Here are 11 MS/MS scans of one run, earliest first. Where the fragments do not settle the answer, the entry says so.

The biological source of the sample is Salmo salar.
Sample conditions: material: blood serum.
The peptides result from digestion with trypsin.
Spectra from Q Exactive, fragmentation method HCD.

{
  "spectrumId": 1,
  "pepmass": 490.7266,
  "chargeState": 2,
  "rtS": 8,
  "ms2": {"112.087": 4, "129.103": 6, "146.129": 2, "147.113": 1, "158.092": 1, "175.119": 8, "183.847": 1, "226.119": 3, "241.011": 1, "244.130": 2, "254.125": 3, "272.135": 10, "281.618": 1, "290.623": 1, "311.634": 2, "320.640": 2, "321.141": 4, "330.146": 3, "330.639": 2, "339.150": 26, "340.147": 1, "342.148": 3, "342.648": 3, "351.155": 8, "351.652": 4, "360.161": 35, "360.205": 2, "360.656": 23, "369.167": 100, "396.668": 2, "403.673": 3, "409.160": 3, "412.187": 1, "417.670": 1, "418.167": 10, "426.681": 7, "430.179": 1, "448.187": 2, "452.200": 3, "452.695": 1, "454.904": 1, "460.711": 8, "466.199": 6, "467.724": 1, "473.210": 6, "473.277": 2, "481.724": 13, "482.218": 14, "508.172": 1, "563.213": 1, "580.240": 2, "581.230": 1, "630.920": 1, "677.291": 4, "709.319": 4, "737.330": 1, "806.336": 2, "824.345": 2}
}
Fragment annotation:
175.119 y1 +R
360.205 y3 +AN
320.640 y5^2 +E[+37.9469]L
737.330 y6 +P
369.167 y6^2
426.681 y7^2 +D
244.130 b2 +KD
508.172 b4 +PE[+37.9469]
806.336 b7 +LAN
403.673 b7^2
158.092 y1-NH3
272.135 y2-NH3
311.634 y5-H2O^2
360.161 y6-H2O^2
360.656 y6-NH3^2
417.670 y7-H2O^2
418.167 y7-NH3^2
226.119 b2-H2O
481.724 precursor-H2O^2
482.218 precursor-NH3^2
563.213 PE[+37.9469]LAN internal
112.087 Imm-R-NH3
Candidate sequences:
  KDPELANR, carrying a calcium ion in place of two protons (+37.947 Da) at an undetermined site | 0.90

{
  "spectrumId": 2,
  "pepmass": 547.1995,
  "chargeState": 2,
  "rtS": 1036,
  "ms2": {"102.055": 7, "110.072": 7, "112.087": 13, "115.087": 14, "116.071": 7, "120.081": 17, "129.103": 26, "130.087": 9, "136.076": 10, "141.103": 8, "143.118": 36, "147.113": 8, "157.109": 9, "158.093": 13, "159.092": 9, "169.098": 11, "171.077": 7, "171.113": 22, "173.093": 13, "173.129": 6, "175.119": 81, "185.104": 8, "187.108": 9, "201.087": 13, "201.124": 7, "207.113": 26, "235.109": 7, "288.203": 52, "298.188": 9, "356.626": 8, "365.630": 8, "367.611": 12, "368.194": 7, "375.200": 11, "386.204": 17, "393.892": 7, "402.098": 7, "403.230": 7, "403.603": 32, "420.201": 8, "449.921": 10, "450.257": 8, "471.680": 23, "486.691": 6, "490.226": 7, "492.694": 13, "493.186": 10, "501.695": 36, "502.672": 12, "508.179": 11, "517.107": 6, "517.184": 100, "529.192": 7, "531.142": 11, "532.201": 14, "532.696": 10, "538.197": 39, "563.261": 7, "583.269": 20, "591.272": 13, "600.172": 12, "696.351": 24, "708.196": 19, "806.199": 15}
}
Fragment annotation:
175.119 y1 +R
288.203 y2 +I
403.230 y3 +D
563.261 y4 +C[+57.0215]
235.109 b2 +SF
402.098 b3 +E[+37.9469]
531.142 b4 +E
806.199 b6 +C[+57.0215]D
157.109 y1-H2O
158.093 y1-NH3
386.204 y3-NH3
207.113 a2
538.197 precursor-H2O^2
102.055 Imm-E
112.087 Imm-R-NH3
120.081 Imm-F
Candidate sequences:
  SFEEC[+57.0215]DIR and a calcium ion in place of two protons (+37.947 Da), position not fixed by the fragments | 0.90

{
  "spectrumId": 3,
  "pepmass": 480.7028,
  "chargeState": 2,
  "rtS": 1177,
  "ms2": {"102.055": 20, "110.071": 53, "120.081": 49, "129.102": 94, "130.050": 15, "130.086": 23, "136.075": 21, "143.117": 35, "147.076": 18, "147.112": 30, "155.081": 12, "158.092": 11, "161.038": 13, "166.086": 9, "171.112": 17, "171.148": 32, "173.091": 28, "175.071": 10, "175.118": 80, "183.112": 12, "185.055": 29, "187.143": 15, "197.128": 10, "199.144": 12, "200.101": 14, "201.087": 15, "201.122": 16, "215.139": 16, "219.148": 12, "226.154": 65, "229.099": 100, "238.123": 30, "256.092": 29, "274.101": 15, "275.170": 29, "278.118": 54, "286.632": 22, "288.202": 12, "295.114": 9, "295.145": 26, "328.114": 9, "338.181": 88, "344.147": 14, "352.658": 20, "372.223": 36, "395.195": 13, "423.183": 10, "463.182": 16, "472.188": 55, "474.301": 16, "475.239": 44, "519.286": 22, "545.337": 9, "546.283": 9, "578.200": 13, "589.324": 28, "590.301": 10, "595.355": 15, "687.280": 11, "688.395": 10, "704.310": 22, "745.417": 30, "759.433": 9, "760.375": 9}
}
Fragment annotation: no ion series assigned
Candidate sequences: no confident match

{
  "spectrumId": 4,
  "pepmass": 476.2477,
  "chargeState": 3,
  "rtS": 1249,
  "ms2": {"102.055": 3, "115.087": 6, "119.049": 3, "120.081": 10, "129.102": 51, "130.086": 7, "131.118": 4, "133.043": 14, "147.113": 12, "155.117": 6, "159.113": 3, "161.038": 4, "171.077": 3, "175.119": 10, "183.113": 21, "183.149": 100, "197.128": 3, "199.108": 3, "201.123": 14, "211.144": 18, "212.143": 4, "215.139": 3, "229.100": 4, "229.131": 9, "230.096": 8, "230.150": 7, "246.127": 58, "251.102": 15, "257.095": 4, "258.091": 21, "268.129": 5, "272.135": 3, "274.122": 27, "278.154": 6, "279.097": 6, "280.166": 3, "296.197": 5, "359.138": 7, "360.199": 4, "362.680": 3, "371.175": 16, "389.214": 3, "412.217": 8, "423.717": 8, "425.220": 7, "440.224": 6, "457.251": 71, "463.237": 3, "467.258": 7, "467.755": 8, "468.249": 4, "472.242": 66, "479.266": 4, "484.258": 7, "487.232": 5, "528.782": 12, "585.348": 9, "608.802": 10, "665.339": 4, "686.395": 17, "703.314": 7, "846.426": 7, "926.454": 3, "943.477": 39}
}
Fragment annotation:
175.119 y1 +R
360.199 y3 +AN
457.251 y4 +P
229.131 y4^2
585.348 y5 +K
686.395 y6 +T
846.426 y7 +C[+57.0215]
423.717 y7^2
943.477 y8 +P
472.242 y8^2
528.782 y9^2 +L
608.802 y10^2 +C[+57.0215]
665.339 y11^2 +I
211.144 b2 +PI
371.175 b3 +C[+57.0215]
484.258 b4 +L
272.135 y2-NH3
440.224 y4-NH3
926.454 y8-NH3
463.237 y8-H2O^2
183.149 a2
230.096 PC[+57.0215]-CO internal
230.150 TK internal
246.127 IC[+57.0215]-CO internal
258.091 PC[+57.0215] internal
274.122 IC[+57.0215] internal
359.138 PC[+57.0215]T internal
487.232 PC[+57.0215]TK internal
133.043 Imm-C(cam)
Candidate sequences:
  PIC[+57.0215]LPC[+57.0215]TKPANR | 0.99

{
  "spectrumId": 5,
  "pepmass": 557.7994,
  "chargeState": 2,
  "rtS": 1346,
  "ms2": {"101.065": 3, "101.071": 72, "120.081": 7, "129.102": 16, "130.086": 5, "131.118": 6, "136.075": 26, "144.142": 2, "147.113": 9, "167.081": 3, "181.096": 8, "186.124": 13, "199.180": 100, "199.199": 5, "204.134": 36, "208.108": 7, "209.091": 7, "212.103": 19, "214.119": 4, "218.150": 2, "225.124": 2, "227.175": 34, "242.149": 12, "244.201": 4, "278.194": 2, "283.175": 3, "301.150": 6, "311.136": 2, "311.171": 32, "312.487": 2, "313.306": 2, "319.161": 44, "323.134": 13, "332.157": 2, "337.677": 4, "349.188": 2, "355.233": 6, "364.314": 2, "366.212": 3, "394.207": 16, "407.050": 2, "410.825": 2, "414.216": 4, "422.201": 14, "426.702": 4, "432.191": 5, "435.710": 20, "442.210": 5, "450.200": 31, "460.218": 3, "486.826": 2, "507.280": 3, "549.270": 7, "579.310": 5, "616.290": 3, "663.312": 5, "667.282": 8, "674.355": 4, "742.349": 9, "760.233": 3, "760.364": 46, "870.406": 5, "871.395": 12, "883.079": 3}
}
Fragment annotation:
147.113 y1 +K
204.134 y2 +G
319.161 y3 +N[+0.9840]
450.200 y4 +M
549.270 y5 +V
663.312 y6 +N
332.157 y6^2
760.364 y7 +P
227.175 b2 +LL
355.233 b3 +Q
129.102 y1-H2O
130.086 y1-NH3
186.124 y2-H2O
301.150 y3-H2O
432.191 y4-H2O
871.395 y8-NH3
199.180 a2
212.103 PN internal
214.119 NV internal
242.149 LQ internal
311.171 PNV internal
442.210 PNVM internal
101.071 Imm-Q
Candidate sequences:
  LLQPNVMN[+0.9840]GK | 0.99

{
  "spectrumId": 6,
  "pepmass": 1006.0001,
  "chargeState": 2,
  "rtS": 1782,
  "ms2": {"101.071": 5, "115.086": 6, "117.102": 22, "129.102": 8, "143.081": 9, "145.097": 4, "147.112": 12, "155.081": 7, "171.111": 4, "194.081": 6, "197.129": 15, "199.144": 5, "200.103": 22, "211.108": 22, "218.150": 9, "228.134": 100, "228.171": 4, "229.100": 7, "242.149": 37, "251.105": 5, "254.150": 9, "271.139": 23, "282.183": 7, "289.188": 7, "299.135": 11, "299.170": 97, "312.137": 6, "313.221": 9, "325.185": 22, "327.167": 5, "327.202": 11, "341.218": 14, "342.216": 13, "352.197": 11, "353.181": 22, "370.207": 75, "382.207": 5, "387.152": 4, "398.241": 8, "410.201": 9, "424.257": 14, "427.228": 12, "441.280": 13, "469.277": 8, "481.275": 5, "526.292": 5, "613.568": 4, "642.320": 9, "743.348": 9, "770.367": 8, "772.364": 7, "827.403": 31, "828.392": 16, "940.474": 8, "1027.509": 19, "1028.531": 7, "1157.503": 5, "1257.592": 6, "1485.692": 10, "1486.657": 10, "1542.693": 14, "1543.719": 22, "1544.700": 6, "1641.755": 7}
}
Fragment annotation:
147.112 y1 +K
218.150 y2 +A
289.188 y3 +A
642.320 y7
770.367 y8 +Q
827.403 y9 +G
940.474 y10 +L
1027.509 y11 +S
1257.592 y13 +TE
1485.692 y15 +PM
743.348 y15^2
1542.693 y16 +G
228.134 b2 +VQ
299.170 b3 +A
370.207 b4 +A
469.277 b5 +V
526.292 b6 +G
129.102 y1-H2O
382.207 y4-H2O
211.108 b2-NH3
352.197 b4-H2O
353.181 b4-NH3
441.280 a5
115.086 AA-CO internal
143.081 AA internal
155.081 GP internal
171.111 AV internal
200.103 QA internal
229.100 PM internal
242.149 AAV internal
254.150 VGP internal
271.139 QAA internal
325.185 AVGP internal
101.071 Imm-Q
Candidate sequences:
  VQAAVGPMTESLGQGQGQ[-17.0265]AAK | 0.55
  VQAAVGPMTESLGQGQ[-17.0265]GQAAK | 0.20

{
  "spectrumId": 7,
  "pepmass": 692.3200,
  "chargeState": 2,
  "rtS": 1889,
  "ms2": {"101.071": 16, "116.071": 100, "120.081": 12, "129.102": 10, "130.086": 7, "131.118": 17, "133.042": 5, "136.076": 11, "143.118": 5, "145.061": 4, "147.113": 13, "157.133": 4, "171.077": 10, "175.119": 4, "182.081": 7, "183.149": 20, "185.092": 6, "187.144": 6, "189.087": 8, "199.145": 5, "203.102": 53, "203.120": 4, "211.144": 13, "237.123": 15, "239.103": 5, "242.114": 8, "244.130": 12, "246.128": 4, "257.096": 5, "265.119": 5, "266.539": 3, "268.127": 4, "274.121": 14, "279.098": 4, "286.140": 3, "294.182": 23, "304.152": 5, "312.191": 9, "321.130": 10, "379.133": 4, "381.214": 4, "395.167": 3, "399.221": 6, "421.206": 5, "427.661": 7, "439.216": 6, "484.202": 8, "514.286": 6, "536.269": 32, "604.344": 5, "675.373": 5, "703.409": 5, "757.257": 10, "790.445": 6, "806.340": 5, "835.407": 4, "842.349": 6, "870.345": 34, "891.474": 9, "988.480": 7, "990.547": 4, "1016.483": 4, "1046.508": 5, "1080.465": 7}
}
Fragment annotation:
116.071 y1 +P
203.102 y2 +S
304.152 y3 +T
514.286 y5 +PI
835.407 y8 +D[+21.9819]AI
274.121 b2 +IC[+57.0215]
757.257 b6
870.345 b7 +I
1080.465 b9 +PI
185.092 y2-H2O
286.140 y3-H2O
399.221 y4-H2O
1046.508 y10-CH4SO
1016.483 b9-CH4SO
246.128 a2
842.349 a7
294.182 PIT-H2O internal
312.191 PIT internal
101.071 Imm-Q
133.042 Imm-C(cam)
Candidate sequences:
  IC[+57.0215]QM[+15.9949]DAIPITSP and a sodium ion in place of a proton (+21.982 Da), position not fixed by the fragments | 0.90

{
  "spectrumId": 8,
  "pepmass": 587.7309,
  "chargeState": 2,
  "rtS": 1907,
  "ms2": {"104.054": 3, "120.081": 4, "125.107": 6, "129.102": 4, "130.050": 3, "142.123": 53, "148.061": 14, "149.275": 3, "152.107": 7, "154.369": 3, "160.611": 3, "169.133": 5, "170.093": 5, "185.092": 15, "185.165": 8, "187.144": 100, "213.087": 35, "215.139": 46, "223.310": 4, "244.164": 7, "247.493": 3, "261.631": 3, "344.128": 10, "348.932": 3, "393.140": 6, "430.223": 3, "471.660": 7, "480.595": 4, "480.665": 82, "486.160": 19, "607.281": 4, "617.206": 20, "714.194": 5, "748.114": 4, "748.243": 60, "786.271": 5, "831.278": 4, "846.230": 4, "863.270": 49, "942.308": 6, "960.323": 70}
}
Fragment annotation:
486.160 y4
617.206 y5 +M
748.243 y6 +M
863.270 y7 +D
960.323 y8 +P
215.139 b2 +IT
942.308 y8-H2O
187.144 a2
185.092 PD-CO internal
213.087 PD internal
344.128 PDM internal
104.054 Imm-M
Candidate sequences:
  ITPDMMGC[+57.0215]VE with a sodium ion in place of a proton (+21.982 Da) (unlocalised) | 0.90

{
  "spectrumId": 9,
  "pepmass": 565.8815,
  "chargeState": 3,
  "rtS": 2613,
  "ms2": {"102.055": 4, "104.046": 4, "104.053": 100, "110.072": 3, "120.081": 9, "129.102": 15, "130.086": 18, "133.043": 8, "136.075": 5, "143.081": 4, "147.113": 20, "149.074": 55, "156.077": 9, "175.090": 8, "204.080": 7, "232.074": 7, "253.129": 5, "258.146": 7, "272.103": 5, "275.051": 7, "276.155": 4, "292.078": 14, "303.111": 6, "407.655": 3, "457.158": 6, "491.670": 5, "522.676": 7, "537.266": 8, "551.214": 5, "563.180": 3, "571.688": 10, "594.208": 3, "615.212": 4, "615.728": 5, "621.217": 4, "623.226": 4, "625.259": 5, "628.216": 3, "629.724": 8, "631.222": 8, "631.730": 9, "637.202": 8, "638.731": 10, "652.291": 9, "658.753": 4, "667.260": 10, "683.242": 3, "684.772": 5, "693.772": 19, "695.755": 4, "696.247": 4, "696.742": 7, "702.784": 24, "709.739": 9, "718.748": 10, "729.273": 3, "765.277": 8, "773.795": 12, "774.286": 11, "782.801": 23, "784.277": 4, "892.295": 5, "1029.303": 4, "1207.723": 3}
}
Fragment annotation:
147.113 y1 +K
276.155 y2 +E
537.266 y4 +NF
652.291 y5 +D
892.295 y7 +SD[+37.9469]
667.260 y12^2
702.784 y13^2 +A
782.801 y14^2 +C[+57.0215]
292.078 b2 +MC[+57.0215]
129.102 y1-H2O
130.086 y1-NH3
258.146 y2-H2O
623.226 y11-NH3^2
658.753 y12-NH3^2
693.772 y13-H2O^2
773.795 y14-H2O^2
774.286 y14-NH3^2
143.081 AA internal
204.080 C[+57.0215]A-CO internal
232.074 C[+57.0215]A internal
303.111 C[+57.0215]AA internal
102.055 Imm-E
104.053 Imm-M
120.081 Imm-F
133.043 Imm-C(cam)
Candidate sequences:
  MC[+57.0215]AAEAAVSDDNFEK and a calcium ion in place of two protons (+37.947 Da), position not fixed by the fragments | 0.90

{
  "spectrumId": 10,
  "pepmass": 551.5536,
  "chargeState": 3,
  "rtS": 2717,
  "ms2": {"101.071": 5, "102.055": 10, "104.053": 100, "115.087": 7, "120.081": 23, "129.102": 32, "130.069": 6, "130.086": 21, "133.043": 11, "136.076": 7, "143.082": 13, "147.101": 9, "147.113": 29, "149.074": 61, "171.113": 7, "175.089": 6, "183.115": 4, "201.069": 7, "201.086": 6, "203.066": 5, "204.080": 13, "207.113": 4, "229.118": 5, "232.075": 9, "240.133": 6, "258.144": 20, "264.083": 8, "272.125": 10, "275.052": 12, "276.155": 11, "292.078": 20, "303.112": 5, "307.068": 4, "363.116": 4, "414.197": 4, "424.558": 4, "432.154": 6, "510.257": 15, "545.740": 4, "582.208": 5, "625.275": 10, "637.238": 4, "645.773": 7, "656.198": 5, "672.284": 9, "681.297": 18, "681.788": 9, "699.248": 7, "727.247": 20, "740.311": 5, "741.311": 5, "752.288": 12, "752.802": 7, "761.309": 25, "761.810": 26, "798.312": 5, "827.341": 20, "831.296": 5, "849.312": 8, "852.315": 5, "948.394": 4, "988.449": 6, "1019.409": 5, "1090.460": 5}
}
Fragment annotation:
147.113 y1 +K
276.155 y2 +E
510.257 y4 +SF
625.275 y5 +D
849.312 y7 +SD[+21.9819]
948.394 y8 +V
1019.409 y9 +A
1090.460 y10 +A
545.740 y10^2
645.773 y12^2 +AE
681.297 y13^2 +A
761.309 y14^2 +C[+57.0215]
292.078 b2 +MC[+57.0215]
363.116 b3 +A
129.102 y1-H2O
130.086 y1-NH3
258.144 y2-H2O
130.069 y2-NH3^2
672.284 y13-H2O^2
752.802 y14-NH3^2
264.083 a2
115.087 AA-CO internal
143.082 AA internal
171.113 AV internal
201.086 AE internal
203.066 DS internal
204.080 C[+57.0215]A-CO internal
232.075 C[+57.0215]A internal
272.125 AAE internal
303.112 C[+57.0215]AA internal
432.154 C[+57.0215]AAE internal
102.055 Imm-E
104.053 Imm-M
120.081 Imm-F
133.043 Imm-C(cam)
761.810 y14^2 M+1
Candidate sequences:
  MC[+57.0215]AAEAAVSDDSFEK with a sodium ion in place of a proton (+21.982 Da) (unlocalised) | 0.90

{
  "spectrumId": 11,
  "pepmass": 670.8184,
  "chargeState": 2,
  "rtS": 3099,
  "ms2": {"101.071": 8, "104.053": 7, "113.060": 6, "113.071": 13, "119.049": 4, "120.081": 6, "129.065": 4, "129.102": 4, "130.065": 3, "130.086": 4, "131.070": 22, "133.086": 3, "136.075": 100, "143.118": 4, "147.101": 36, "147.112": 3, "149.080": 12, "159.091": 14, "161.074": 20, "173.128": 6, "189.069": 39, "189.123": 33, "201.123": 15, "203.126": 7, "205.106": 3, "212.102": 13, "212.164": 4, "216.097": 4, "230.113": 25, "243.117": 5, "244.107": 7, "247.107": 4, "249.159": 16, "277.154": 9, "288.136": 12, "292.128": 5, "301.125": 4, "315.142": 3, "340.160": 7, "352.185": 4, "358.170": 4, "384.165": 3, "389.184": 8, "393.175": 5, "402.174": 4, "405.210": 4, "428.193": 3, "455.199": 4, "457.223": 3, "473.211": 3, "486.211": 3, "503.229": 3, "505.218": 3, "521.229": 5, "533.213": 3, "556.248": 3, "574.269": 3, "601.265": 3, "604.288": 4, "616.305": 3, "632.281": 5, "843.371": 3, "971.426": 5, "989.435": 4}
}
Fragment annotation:
189.123 y2 +LG
352.185 y3 +Y
189.069 b2 +GM
288.136 b3 +V
389.184 b4 +T
632.281 b6 +GW
428.193 b5-H2O
843.371 b9-H2O
161.074 a2
604.288 a6
129.065 GA internal
173.128 VT-CO internal
201.123 VT internal
212.102 TQ-H2O internal
230.113 TQ internal
244.107 GW internal
249.159 YL-CO internal
277.154 YL internal
292.128 QY internal
315.142 WGA internal
358.170 GATQ internal
393.175 TQY internal
402.174 TGWG internal
405.210 QYL internal
101.071 Imm-Q
104.053 Imm-M
136.075 Imm-Y
159.091 Imm-W
Candidate sequences:
  GMVTGWGATQYLG | 0.99